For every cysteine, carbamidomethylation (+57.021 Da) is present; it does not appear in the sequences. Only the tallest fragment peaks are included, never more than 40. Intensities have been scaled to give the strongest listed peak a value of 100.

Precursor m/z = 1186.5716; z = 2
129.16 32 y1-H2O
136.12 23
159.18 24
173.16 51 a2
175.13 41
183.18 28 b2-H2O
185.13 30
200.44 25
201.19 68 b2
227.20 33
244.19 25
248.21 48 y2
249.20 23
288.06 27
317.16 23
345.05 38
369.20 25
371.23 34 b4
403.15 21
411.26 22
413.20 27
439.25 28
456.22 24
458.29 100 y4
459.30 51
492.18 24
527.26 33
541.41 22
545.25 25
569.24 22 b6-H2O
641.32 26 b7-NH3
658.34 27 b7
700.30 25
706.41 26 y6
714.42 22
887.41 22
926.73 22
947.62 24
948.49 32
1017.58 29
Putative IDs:
1) SLIGTDAFQEADITGM[Oxidation]TM[Oxidation]PITK	good
Modified residues: oxidation on M16 and oxidation on M18
Molecular formula: C101H166N24O37S2
Calculated mass: 2371.1287 Da
Error: -0.0 ppm
Explained intensity: 37%
Backbone bonds with an ion: 6 of 21
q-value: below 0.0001
Source protein: Acetolactate synthase (ilvB, I7FZV4)
Location: 139-160
Species: Mycolicibacterium smegmatis
Measured neutral mass: 2371.129 Da

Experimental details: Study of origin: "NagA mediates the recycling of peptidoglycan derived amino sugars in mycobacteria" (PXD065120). Origin (species): Mycolicibacterium smegmatis. Recorded for this sample: material: whole cells; medium: Middlebrook 7H9; time: mid-exponential phase (OD600 0.8); genotype: wild type. Digestion was done with trypsin. Instrument = Orbitrap Fusion. The fragment scans are low resolution (about ±0.5 m/z).